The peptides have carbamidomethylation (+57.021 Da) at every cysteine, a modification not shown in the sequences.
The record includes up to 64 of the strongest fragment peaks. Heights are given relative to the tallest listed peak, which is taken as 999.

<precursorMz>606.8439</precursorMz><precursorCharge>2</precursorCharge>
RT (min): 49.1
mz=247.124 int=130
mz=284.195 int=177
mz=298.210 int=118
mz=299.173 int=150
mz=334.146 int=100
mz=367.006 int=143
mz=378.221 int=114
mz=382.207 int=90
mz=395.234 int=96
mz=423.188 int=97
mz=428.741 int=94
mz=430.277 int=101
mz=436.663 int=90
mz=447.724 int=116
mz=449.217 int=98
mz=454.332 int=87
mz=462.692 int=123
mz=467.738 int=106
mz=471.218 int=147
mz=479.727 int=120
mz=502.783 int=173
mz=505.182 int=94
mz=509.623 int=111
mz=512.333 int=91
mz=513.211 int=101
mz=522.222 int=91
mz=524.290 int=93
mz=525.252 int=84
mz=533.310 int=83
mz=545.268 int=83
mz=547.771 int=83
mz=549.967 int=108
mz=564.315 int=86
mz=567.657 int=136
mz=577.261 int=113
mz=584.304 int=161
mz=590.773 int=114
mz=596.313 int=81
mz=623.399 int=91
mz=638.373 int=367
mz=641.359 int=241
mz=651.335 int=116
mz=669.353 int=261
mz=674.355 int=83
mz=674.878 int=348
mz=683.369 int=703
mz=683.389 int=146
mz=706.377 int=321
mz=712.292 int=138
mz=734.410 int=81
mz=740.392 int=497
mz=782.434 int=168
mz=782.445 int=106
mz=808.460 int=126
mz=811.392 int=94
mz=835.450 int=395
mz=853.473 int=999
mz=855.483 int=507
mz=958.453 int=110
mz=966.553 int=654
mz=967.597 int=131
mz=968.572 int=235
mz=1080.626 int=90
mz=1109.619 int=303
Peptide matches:
#1 ILGQGDVVALVE (firm, 99%)
Modified residues: none
Explained intensity: 30%
Cleavages seen: 6 of 11
Taxon: Caulobacter vibrioides
Specificity: one end was not made by the enzyme
Order taken from the database: I1-G3, Q4-D6, V11-E12
Marked peaks: [(853.47, "b9"), (683.37, "b7"), (966.55, "b10"), (835.45, "b9-H2O"), (284.20, "b3"), (584.30, "b6"), (247.12, "y2"), (782.45, "b8"), (395.23, "b4-NH3")]

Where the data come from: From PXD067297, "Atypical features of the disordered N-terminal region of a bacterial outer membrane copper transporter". The origin of the sample is Caulobacter vibrioides NA1000. Sample details: strain: NA1000; medium: PYE. Digestion enzyme: trypsin. Spectra were acquired on timsTOF Pro.